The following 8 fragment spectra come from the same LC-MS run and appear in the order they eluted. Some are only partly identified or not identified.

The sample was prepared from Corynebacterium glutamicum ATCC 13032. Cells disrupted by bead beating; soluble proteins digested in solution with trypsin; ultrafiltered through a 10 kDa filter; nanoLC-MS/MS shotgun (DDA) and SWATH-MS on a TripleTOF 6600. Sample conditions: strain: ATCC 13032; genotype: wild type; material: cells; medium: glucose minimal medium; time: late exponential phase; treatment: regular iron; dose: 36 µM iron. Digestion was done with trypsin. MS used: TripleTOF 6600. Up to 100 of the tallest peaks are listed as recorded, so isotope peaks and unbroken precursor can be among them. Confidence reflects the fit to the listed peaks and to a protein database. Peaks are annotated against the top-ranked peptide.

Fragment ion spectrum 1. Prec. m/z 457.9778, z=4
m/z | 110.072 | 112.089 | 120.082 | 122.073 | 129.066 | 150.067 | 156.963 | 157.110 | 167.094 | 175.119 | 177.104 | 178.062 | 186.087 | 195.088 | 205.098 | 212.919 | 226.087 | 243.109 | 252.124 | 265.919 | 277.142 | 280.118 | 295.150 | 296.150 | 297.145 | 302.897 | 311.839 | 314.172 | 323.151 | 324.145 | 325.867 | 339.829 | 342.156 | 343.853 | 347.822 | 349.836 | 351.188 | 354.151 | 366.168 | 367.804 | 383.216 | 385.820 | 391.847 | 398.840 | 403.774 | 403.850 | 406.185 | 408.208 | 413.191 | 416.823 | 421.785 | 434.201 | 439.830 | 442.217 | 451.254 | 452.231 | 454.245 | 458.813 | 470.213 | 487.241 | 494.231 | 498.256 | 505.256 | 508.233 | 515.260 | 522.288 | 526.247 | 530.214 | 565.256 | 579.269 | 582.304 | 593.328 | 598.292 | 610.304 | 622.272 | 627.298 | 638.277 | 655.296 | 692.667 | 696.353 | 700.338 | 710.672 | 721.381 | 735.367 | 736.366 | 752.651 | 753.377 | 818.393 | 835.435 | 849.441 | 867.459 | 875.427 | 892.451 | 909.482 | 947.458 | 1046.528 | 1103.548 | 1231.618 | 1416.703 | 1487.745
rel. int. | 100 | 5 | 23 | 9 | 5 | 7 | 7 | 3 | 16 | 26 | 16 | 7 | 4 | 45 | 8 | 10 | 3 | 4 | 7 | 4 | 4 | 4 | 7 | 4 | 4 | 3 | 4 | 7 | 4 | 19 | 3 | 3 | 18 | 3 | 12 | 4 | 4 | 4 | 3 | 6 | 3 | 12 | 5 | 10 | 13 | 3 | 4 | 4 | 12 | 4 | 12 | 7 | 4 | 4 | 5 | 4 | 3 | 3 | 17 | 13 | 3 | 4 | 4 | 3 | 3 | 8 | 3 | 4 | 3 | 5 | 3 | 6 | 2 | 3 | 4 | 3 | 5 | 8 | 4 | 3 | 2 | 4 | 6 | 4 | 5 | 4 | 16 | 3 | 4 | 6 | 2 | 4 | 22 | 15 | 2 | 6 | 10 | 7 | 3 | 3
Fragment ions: 175.12 = y1; 909.48 = y8; 1046.53 = y9; 1103.55 = y10; 1231.62 = y12; 1416.70 = y14; 1487.75 = y15; 195.09 = b2; 342.16 = b3; 413.19 = b4; 470.21 = b5; 655.30 = b7; 157.11 = y1-18; 451.25 = y3-17; 522.29 = y4-17; 593.33 = y5-17; 721.38 = y6-17; 835.44 = y7-17; 892.45 = y8-17; 515.26 = y9-17^2; 700.34 = y14-17^2; 324.15 = b3-18; 638.28 = b7-17; 167.09 = a2; 442.22 = a5; 627.30 = a7; 610.30 = p^3; 129.07 = int. AG; 177.10 = int. GF-28; 186.09 = int. GQ; 205.10 = int. GF; 243.11 = int. NQ; 110.07 = imm(H); 120.08 = imm(F)
Sequence: HGFAGQGAGHGNQAAHRR, probability 0.99
Protein: Large ribosomal subunit protein uL3 (rplC, Q8NT09)

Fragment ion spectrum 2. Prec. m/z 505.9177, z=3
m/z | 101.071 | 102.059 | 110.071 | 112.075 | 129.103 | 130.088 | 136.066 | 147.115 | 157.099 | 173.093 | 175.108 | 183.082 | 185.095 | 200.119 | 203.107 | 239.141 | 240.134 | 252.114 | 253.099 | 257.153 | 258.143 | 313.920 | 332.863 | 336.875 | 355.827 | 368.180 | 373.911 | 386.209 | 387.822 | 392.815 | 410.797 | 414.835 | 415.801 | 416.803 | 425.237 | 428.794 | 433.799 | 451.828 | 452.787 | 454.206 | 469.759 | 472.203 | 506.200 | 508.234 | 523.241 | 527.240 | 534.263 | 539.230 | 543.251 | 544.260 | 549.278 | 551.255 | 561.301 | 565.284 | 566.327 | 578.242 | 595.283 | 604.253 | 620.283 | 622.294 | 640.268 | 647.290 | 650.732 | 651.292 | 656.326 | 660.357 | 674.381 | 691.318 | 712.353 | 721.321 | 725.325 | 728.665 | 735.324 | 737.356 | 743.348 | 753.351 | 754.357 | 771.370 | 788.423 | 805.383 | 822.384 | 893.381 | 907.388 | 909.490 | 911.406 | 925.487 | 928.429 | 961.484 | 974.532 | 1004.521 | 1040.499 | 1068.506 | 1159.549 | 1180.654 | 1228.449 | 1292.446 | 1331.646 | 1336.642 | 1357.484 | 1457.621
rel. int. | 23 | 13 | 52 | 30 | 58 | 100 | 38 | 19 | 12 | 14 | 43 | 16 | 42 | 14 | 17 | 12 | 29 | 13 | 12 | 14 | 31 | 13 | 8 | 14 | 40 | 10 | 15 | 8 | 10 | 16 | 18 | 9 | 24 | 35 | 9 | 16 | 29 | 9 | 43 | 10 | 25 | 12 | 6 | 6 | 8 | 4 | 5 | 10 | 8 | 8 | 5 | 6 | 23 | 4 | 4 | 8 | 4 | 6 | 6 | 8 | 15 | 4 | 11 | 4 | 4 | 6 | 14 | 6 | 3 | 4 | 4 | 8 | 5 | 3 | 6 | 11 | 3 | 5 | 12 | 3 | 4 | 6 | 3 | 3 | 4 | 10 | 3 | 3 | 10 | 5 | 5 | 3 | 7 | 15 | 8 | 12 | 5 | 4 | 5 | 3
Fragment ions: 147.12 = y1; 561.30 = y5; 674.38 = y6; 788.42 = y7; 925.49 = y8; 1040.50 = y9; 129.10 = y1-18; 130.09 = y1-17; 258.14 = y2-17; 386.21 = y3-17; 185.10 = b2-18; 175.11 = a2; 101.07 = imm(Q); 110.07 = imm(H)
Sequence: TTTTADHNISAQQK, probability 0.90
Protein: Hydroxyquinol 1,2-dioxygenase (Cgl3056, Q8NL92)

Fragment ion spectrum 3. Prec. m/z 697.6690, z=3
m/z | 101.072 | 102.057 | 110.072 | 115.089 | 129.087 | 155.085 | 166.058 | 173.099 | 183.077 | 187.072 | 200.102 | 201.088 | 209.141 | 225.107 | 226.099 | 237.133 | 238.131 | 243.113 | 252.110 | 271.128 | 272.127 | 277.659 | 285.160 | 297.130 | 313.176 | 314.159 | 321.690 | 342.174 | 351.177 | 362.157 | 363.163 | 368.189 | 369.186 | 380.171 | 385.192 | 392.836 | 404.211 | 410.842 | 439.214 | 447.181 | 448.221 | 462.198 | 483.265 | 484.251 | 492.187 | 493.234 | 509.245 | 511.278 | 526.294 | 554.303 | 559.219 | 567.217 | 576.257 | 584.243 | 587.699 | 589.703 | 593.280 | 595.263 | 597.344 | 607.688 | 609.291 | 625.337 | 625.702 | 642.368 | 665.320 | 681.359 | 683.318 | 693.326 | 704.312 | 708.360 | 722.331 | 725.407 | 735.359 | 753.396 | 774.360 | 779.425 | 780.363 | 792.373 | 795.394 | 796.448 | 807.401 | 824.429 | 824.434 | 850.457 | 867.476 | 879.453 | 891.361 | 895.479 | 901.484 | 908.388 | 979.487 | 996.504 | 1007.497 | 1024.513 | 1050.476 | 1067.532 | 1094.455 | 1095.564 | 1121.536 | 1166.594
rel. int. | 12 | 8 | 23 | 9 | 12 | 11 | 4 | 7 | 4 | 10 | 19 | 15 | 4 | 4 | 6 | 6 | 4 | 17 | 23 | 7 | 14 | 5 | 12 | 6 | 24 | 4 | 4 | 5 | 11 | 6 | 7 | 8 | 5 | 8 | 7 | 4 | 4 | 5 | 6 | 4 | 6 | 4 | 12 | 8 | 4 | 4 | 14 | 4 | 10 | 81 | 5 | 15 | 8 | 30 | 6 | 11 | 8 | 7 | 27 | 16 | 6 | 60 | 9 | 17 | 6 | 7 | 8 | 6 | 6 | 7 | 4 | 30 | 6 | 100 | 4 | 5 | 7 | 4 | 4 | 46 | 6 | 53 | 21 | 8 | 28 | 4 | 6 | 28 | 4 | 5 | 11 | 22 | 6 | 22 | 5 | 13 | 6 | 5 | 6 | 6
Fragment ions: 447.18 = y4; 584.24 = y5; 683.32 = y6; 483.27 = b5; 554.30 = b6; 277.66 = b6^2; 625.34 = b7; 313.18 = b7^2; 753.40 = b8; 824.43 = b9; 895.48 = b10; 1024.51 = b11; 1095.56 = b12; 1166.59 = b13; 187.07 = y2-18; 567.22 = y5-17; 908.39 = y8-17; 1050.48 = y10-17; 237.13 = b2-17; 807.40 = b9-17; 404.21 = b9-17^2; 1007.50 = b11-17; 597.34 = a7; 725.41 = a8; 867.48 = a10; 342.17 = int. QNV; 351.18 = int. NVH; 380.17 = int. HNQ; 101.07 = imm(Q); 110.07 = imm(H)
Sequence: RPGTAAAQAAEAAQNVHNQEG, probability 0.99
Protein: Bifunctional protein GlmU (glmU, Q8NRU8)

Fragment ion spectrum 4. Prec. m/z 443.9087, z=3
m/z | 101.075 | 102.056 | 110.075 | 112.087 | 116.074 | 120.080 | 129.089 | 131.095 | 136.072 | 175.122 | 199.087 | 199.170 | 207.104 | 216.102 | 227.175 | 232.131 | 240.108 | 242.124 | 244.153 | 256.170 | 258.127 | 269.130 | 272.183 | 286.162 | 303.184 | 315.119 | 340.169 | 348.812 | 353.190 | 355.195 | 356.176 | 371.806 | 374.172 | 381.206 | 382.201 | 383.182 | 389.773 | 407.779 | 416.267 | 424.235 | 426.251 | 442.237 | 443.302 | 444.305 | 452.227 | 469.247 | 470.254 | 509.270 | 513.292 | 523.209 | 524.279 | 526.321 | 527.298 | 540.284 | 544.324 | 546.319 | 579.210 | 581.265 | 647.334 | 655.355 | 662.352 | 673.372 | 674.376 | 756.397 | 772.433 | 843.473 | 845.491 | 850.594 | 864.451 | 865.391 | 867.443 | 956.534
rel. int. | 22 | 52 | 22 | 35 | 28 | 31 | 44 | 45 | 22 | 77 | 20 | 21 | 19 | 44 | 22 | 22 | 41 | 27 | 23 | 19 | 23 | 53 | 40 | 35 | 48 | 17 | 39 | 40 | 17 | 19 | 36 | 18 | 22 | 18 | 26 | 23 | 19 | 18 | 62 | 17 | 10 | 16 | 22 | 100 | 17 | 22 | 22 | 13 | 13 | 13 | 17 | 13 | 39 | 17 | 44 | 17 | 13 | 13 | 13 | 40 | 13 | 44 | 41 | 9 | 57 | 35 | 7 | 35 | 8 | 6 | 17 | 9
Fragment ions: 175.12 = y1; 303.18 = y2; 416.27 = y3; 544.32 = y4; 673.37 = y5; 772.43 = y6; 843.47 = y7; 374.17 = b4; 527.30 = y4-17; 655.36 = y5-18; 469.25 = b5-18; 540.28 = b6-18; 232.13 = a3; 102.06 = imm(E); 112.09 = imm(R-17)
Sequence: SATNLAVEQLQR, probability 0.99
Protein: Uncharacterized protein (Cgl2882, Q8NLQ7)

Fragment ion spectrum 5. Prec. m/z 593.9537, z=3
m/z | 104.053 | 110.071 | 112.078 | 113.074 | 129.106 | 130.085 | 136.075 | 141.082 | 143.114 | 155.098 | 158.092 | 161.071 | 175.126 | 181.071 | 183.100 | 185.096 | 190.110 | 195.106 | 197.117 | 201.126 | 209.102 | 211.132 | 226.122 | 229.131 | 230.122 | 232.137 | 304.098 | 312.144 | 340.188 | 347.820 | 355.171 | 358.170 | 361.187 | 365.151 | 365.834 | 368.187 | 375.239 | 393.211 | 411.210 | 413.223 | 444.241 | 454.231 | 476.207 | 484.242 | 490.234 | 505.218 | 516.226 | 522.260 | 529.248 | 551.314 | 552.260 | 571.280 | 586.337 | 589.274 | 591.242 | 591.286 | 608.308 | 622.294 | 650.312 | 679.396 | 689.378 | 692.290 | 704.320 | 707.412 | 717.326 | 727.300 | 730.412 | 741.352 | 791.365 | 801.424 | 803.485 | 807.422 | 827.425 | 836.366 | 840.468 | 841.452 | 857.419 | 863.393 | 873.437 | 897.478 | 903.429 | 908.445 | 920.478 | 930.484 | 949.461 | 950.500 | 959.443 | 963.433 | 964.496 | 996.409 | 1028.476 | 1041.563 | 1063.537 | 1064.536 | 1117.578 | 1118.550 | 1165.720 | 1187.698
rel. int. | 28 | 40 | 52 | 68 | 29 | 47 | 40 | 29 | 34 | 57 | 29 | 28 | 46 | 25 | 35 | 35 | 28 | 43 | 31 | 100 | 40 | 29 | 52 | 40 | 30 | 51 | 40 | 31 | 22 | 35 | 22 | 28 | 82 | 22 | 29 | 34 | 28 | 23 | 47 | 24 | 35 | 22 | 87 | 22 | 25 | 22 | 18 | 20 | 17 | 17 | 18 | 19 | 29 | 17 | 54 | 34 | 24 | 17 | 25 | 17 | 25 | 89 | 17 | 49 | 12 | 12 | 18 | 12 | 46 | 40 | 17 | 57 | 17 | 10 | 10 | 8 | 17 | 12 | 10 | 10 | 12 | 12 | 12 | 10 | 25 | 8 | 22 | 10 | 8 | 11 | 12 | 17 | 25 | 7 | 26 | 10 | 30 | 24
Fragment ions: 232.14 = y2; 361.19 = y3; 476.21 = y4; 591.24 = y5; 692.29 = y6; 791.37 = y7; 963.43 = y9; 304.10 = b3; 158.09 = y1-17; 161.07 = a2; 104.05 = imm(M)
Sequence: GMDITVVTTAVTDDEGR, probability 0.99
Protein: Large ribosomal subunit protein uL5 (rplE, Q8NSZ2)

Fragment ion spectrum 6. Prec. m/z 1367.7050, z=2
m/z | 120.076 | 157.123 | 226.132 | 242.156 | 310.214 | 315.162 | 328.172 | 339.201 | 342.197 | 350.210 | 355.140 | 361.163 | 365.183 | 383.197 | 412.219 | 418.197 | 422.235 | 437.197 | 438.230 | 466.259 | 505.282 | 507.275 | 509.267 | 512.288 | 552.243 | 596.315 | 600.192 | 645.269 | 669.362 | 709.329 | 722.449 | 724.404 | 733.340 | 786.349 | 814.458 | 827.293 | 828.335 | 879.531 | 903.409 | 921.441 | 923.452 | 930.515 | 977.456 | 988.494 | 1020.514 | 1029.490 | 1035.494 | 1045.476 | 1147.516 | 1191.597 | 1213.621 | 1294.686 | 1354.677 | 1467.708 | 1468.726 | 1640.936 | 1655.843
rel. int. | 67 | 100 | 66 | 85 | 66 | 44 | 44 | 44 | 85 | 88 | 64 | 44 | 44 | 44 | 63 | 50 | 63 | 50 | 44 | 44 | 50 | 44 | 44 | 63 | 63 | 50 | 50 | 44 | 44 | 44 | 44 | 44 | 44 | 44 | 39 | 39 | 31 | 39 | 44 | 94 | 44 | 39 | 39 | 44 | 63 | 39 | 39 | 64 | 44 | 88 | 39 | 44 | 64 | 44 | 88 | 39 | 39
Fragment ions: 505.28 = y5; 921.44 = y9; 1020.51 = y10; 1467.71 = y14
Sequence: VGLIATNGLIEADIYGNVNSTNVSGSR, probability 0.60

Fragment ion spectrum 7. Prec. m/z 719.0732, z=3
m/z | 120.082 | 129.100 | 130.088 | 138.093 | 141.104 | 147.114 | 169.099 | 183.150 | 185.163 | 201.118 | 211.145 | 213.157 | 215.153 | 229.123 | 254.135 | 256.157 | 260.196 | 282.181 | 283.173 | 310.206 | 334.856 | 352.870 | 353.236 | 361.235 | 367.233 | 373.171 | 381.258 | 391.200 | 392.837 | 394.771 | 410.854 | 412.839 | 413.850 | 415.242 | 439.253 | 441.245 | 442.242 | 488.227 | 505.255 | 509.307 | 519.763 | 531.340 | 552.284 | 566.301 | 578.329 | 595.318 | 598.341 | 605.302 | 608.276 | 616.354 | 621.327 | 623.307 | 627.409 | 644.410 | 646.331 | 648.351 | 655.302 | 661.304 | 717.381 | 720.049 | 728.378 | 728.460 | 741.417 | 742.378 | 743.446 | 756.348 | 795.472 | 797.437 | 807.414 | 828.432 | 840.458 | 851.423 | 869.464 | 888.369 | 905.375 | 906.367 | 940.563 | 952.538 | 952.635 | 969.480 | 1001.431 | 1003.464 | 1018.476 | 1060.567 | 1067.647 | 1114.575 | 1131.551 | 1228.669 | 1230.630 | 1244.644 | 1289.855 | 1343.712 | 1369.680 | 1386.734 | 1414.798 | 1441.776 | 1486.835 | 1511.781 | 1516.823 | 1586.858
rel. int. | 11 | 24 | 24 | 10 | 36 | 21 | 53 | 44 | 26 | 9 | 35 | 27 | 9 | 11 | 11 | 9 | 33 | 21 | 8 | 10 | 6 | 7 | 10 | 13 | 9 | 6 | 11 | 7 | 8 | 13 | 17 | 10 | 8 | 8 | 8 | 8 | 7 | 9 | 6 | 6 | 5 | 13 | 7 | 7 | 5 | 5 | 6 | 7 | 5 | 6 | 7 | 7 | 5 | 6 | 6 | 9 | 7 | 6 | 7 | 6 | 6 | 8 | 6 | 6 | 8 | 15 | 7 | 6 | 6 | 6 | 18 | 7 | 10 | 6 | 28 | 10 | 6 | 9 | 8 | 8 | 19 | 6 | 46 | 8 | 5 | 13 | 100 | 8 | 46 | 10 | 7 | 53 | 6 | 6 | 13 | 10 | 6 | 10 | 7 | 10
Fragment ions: 147.11 = y1; 260.20 = y2; 531.34 = y5; 717.38 = y12^2; 169.10 = b2; 282.18 = b3; 1511.78 = b13; 129.10 = y1-18; 130.09 = y1-17; 627.41 = y6-17; 566.30 = y10-17^2; 616.35 = b11-18^2; 141.10 = a2; 120.08 = imm(F)
Sequence: APLVLLDRENQFDIVATLK, probability 0.90
Protein: Small ribosomal subunit protein uS9 (rpsI, Q8NST5)

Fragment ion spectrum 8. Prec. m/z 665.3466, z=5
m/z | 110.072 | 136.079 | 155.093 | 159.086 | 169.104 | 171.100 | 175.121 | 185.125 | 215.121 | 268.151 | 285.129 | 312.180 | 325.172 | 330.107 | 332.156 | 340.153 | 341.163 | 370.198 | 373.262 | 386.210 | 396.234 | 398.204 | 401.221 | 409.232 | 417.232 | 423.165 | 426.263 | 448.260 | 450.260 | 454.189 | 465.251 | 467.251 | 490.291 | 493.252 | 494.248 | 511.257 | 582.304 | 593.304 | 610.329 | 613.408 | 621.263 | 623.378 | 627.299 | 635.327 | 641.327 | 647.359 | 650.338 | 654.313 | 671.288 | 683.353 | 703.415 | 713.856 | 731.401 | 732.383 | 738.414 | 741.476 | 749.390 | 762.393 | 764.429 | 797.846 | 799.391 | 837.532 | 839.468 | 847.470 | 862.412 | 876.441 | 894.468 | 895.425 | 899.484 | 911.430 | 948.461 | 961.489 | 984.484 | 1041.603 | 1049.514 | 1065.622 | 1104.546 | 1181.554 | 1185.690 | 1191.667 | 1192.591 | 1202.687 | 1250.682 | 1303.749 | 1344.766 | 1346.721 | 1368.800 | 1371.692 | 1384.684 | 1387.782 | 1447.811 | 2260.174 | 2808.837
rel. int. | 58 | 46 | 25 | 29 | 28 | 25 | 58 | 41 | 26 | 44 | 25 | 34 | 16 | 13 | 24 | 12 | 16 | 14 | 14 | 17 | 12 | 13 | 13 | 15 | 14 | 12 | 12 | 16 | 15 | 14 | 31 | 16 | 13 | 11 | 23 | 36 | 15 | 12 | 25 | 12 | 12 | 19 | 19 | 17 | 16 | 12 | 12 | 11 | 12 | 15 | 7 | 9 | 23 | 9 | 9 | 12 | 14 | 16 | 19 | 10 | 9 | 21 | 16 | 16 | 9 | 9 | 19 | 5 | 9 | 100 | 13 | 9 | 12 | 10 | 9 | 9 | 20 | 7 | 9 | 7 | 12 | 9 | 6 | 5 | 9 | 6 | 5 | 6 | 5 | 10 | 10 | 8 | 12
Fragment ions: 175.12 = y1; 312.18 = y2; 511.26 = b4; 610.33 = b5; 911.43 = b7; 417.23 = y7-17^2; 1387.78 = y12-17; 493.25 = b4-18; 593.30 = b5-17; 1049.51 = b18-17^2; 110.07 = imm(H)
Sequence: QRPEVWDVLEEAISEHPVMLNRAPTLHR, probability 0.60